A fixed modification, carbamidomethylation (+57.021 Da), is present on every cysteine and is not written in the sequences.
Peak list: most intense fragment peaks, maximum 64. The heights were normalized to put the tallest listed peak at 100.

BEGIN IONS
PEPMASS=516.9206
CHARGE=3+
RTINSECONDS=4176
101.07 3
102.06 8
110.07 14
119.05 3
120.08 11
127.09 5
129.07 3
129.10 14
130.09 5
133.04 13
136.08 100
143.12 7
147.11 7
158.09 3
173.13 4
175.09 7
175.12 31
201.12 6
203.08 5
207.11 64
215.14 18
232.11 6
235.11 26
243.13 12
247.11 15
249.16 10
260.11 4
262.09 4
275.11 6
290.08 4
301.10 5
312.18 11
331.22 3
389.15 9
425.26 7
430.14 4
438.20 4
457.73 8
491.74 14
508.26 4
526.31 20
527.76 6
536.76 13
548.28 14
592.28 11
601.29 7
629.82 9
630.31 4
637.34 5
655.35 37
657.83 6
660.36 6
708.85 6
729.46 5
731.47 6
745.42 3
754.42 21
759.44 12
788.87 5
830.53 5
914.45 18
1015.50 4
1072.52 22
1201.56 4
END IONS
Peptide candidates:
1) AYLEGTCVETLHR (very high, 99%)
Modifications: only the fixed ones
Theoretical neutral mass: 1547.7402 Da
Error: -0.2 ppm
Matched intensity: 70%
Bond coverage: 11 of 12
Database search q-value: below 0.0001
Measured neutral mass: 1547.740 Da
Fragment ions: 175.12 = y1+ +R; 312.18 = y2+ +H; 425.26 = y3+ +L; 526.31 = y4+ +T; 655.35 = y5+ +E; 754.42 = y6+ +V; 914.45 = y7+ +C; 457.73 = y7++; 1015.50 = y8+ +T; 508.26 = y8++; 1072.52 = y9+ +G; 536.76 = y9++; 1201.56 = y10+ +E; 601.29 = y10++; 657.83 = y11++ +L; 235.11 = b2+ +AY; 158.09 = y1-NH3+; 637.34 = y5-H2O+; 527.76 = y9-H2O++; 592.28 = y10-H2O++; 207.11 = a2+; 215.14 = int(TL); 232.11 = int(CV-CO); 243.13 = int(LE); 260.11 = int(CV); 262.09 = int(TC); 389.15 = int(CVE); 102.06 = imm E; 110.07 = imm H; 133.04 = imm C(cam); 136.08 = imm Y

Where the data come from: The sample originates from Mus musculus. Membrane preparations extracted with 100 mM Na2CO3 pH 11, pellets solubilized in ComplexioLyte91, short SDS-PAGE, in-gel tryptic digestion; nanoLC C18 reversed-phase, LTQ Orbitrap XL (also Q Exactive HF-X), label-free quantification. Sample conditions: genotype: wild type; material: intestine; extract: integral membrane fraction (carbonate-extracted); time: adult. Digestion: trypsin.